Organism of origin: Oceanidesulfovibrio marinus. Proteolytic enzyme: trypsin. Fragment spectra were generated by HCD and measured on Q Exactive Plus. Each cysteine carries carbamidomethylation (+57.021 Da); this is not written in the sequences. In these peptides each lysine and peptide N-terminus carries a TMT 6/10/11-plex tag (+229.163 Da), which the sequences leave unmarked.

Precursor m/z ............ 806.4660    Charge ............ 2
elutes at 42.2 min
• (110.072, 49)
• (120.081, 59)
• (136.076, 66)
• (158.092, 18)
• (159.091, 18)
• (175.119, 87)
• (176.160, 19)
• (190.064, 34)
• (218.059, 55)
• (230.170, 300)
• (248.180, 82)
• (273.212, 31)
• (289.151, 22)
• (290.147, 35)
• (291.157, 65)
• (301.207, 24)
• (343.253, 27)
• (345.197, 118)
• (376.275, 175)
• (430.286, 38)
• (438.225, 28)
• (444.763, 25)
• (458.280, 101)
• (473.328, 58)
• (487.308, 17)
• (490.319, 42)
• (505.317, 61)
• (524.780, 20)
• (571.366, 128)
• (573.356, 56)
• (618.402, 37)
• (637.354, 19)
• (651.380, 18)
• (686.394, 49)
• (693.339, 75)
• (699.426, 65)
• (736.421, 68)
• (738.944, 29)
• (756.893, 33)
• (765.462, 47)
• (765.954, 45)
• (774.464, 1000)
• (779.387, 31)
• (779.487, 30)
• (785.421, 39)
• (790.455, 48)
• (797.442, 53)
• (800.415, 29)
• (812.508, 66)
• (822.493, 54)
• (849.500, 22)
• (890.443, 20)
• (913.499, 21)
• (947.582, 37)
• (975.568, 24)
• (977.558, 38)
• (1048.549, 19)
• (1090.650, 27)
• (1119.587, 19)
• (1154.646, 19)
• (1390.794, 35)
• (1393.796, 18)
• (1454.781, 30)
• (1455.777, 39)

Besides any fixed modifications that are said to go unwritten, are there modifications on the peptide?
Yes, namely oxidation on M7.

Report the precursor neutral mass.
From (m/z − 1.00728) × 2 we get 1610.917 Da.

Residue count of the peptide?
9 residues in total.

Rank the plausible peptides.
DIIQLYM[Oxidation]NK (near certain)

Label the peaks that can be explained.
136.076 Imm-Y; 230.170 intact tag; 345.197 b1; 376.275 y1; 430.286 a2; 458.280 b2; 490.319 y2; 571.366 b3; 573.356 y3-CH4SO; 637.354 y3; 699.426 b4; 736.421 y4-CH4SO; 774.464 precursor-CH4SO²⁺; 800.415 y4; 812.508 b5; 849.500 y5-CH4SO; 913.499 y5; 947.582 a6; 975.568 b6; 977.558 y6-CH4SO; 1090.650 y7-CH4SO; 1154.646 y7